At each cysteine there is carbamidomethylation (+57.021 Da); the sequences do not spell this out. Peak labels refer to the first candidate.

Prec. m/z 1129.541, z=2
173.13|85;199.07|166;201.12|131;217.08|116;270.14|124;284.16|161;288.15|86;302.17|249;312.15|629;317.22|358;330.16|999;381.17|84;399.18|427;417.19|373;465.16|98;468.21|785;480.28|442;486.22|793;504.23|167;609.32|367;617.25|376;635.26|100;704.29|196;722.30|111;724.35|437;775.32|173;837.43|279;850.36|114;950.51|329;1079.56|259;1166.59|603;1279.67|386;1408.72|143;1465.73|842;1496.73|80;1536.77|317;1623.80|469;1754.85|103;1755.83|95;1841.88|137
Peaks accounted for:
y3 +GIK	317.22
y4 +Y	480.28
y5 +E	609.32
y6 +D	724.35
y7 +L	837.43
y8 +L	950.51
y9 +E	1079.56
y10 +S	1166.59
y11 +L	1279.67
y12 +E	1408.72
y13 +G	1465.73
y14 +A	1536.77
y15 +S	1623.80
y16 +M	1754.85
y17 +S	1841.88
b2 +(ac)-SS	217.08
b3 +L	330.16
b4 +S	417.19
b5 +S	504.23
b6 +M	635.26
b7 +S	722.30
b9 +AG	850.36
b2-H2O	199.07
b3-H2O	312.15
b4-H2O	399.18
b5-H2O	486.22
b6-H2O	617.25
b7-H2O	704.29
b8-H2O	775.32
a3	302.17
int(SL-CO)	173.13
int(SL)	201.12
int(SLS-H2O)	270.14
int(SLS)	288.15
int(DEYG)	465.16
ID: (ac)-SSLSSMSAGELSELLDEYGIK (prob. 0.99)
Modifications: acetylation on the N-terminus
Molecular formula: C96H156N22O38S
Monoisotopic mass: 2257.0672 Da
Share of listed intensity explained: 90%
Backbone bonds with an ion: 17 of 20
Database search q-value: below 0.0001
Organism: Sparus aurata
Precursor neutral mass: 2257.067 Da
Order not shown by the fragments: S1-S2, G19-K21

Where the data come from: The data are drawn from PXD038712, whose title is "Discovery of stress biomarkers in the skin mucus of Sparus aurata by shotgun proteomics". Sample: Sparus aurata. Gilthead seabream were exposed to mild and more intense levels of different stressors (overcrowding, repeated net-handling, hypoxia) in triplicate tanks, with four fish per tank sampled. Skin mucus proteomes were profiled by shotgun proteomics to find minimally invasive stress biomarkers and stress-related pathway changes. For digestion, trypsin was used. The instrument was Q Exactive.